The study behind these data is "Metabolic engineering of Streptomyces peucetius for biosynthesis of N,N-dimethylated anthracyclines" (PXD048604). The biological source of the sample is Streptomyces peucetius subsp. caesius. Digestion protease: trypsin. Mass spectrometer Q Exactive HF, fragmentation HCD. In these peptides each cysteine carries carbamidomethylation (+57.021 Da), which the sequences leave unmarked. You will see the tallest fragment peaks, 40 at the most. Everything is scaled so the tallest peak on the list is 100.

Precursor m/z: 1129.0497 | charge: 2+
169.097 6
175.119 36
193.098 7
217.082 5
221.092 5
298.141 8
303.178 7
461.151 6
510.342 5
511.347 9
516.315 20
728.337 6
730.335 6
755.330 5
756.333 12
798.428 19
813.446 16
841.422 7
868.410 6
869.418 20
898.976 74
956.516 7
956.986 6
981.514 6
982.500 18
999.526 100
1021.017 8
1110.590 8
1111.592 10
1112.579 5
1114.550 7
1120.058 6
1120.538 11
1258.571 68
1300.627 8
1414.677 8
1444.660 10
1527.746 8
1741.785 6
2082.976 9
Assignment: SEEDIRINWDWPAEVLER
Confidence: confident, 99%
PTMs: none
Formula: C100H149N27O33
Monoisotopic mass: 2256.0811 Da
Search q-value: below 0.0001
Measured neutral mass: 2256.085 Da
What each peak is:
169.097 6 internal-PA
175.119 36 y1
193.098 7 ?
217.082 5 b2
221.092 5 ?
298.141 8 internal-PAE
303.178 7 ?
461.151 6 b4
510.342 5 ?
511.347 9 ?
516.315 20 y4
728.337 6 ?
730.335 6 b6
755.330 5 ?
756.333 12 ?
798.428 19 ?
813.446 16 y7
841.422 7 ?
868.410 6 ?
869.418 20 ?
898.976 74 y14++
956.516 7 ?
956.986 6 ?
981.514 6 y8-H2O
982.500 18 y8-NH3
999.526 100 y8
1021.017 8 y16++
1110.590 8 ?
1111.592 10 ?
1112.579 5 ?
1114.550 7 y9
1120.058 6 ?
1120.538 11 precursor-NH3++
1258.571 68 b10
1300.627 8 y10
1414.677 8 y11
1444.660 10 b11
1527.746 8 ?
1741.785 6 b14
2082.976 9 b17